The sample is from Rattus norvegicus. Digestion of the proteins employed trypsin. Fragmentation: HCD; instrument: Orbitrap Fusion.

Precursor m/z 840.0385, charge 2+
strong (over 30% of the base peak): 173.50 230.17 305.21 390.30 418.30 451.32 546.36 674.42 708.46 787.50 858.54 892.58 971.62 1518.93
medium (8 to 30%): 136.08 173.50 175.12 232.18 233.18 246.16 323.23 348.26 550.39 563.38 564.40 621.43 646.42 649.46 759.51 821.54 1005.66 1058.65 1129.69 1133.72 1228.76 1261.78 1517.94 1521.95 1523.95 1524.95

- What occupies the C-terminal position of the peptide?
  Lysine, i.e. K.

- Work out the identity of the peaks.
  451.32 is y1; 418.30 is b1; 708.46 is y4; 858.54 is b5; 305.21 is cleaved tag; 674.42 is b3; 787.50 is b4; 390.30 is a1; 892.58 is y6; 546.36 is b2; 971.62 is b6; 621.43 is y3; 821.54 is y5; 564.40 is y2; 1261.78 is y9; 646.42 is a3; 1228.76 is b9; 1005.66 is y7; 1133.72 is y8; 759.51 is a4; 1058.65 is b7

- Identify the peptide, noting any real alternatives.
  [TMTpro]-IQQLAISGLK[TMTpro]
Chance of being right: 0.99

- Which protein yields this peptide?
  AP-3 complex subunit mu-1 (Ap3m1, P53676), residues 379 to 388; number of other genes with the same peptide: 1.